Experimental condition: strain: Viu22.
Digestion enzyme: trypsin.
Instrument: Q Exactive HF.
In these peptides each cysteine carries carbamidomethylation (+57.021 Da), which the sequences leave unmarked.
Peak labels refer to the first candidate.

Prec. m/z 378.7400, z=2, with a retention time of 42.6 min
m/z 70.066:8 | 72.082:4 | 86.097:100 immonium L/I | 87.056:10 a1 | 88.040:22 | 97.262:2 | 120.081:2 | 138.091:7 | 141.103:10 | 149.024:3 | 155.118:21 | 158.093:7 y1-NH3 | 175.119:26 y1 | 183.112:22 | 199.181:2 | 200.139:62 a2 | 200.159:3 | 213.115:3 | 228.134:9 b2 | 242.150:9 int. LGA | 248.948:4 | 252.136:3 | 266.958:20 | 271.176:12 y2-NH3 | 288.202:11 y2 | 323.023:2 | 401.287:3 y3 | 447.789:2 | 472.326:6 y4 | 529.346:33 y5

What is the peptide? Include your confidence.
NLGAIIR (high, 99%)

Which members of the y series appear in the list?
y1, y2, y3, y4 and y5.

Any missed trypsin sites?
No, none.

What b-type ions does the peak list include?
b2.